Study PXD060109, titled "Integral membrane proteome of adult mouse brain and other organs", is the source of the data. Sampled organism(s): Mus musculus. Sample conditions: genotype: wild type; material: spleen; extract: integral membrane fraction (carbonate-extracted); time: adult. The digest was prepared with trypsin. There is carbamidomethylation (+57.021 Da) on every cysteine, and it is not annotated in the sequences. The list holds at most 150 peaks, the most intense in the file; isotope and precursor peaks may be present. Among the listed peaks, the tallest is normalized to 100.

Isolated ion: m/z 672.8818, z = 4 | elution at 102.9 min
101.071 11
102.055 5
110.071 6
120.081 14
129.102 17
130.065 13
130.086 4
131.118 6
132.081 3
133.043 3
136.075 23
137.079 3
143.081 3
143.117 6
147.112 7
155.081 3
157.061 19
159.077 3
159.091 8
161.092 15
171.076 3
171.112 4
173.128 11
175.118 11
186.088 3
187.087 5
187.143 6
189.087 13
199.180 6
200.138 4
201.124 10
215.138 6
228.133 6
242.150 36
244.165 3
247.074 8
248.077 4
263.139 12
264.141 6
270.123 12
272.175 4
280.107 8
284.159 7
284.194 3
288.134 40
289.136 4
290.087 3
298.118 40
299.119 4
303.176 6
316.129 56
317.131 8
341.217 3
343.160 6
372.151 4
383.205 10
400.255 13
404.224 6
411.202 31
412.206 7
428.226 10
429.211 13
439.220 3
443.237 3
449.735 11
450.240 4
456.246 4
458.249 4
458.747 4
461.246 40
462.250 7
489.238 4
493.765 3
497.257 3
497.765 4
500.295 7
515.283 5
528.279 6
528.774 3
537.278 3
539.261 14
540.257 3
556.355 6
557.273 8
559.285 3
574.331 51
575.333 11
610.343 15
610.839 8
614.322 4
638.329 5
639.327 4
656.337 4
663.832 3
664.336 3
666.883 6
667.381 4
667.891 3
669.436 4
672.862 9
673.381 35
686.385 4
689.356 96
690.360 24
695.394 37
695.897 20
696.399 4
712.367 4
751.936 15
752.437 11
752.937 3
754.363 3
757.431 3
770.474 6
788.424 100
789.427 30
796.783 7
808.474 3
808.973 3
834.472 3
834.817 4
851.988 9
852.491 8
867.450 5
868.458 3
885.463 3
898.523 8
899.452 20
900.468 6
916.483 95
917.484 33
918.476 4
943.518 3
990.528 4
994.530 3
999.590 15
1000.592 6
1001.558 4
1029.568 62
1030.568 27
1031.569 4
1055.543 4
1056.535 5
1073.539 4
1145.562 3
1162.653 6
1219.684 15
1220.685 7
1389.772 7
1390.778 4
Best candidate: TSLSAKVNNASLIGLGYTQTLRPGVK, very strong, 99%
Chemical formula: C118H202N34O37 | Calculated monoisotopic mass: 2687.4970 Da | Intensity explained: 24% | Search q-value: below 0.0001 | Source protein: Non-selective voltage-gated ion channel VDAC3 (Vdac3, Q60931) | Position in protein: 231-256 | Order not shown by the fragments: T1-S2, L3-V7, T18-Q19, P23-V25
Interpreted peaks: 695.394 y13²⁺ | 136.075 Imm-Y | 695.897 y13²⁺ M+1 | 129.102 y1-H2O | 999.590 y9 | 751.936 y14²⁺ | 610.343 y11²⁺ | 1219.684 y11 | 161.092 a2 | 189.087 b2 | 400.255 y4 | 752.437 y14²⁺ M+1 | 101.071 Imm-Q | 449.735 b9-NH3²⁺ | 851.988 y16²⁺ | 852.491 y16²⁺ M+1 | 610.839 y11²⁺ M+1 | 500.295 y9²⁺ | 1220.685 y11 M+1 | 284.159 b3-H2O | 1389.772 y13 | 147.112 y1 | 770.474 y7 | 528.279 b11-H2O²⁺ | 228.133 internal-GLG | 666.883 y12²⁺ | 556.355 y5 | 1000.592 y9 M+1 | 1162.653 y10 | 1056.535 b11-NH3 | 1001.558 y19²⁺ | 696.399 y13²⁺ M+2 | 450.240 b9-NH3²⁺ M+1 | 667.381 y12²⁺ M+1 | 686.385 y13-H2O²⁺ | 458.249 b9²⁺ | 1055.543 b11-H2O | 669.436 y6 | 1390.778 y13 M+1 | 130.086 y1-NH3 | 458.747 b9²⁺ M+1 | 1073.539 b11 | 537.278 b11²⁺ | 341.217 internal-IGLG | 808.973 y15²⁺ M+1 | 284.194 internal-LIG | 137.079 Imm-Y M+1 | 752.937 y14²⁺ M+2 | 808.474 y15²⁺ | 528.774 b11-NH3²⁺ | 493.765 b10²⁺ | 171.076 b2-H2O
Probably co-isolated: EWLQVDLGTQR (2+), giving 175.118 y1 | 303.176 y2 | 316.129 b2 | 404.224 y3 | 429.211 b3 | 461.246 y4 | 557.273 b4 | 574.331 y5 | 656.337 b5 | 689.356 y6 | 788.424 y7 | 916.483 y8 | 1029.568 y9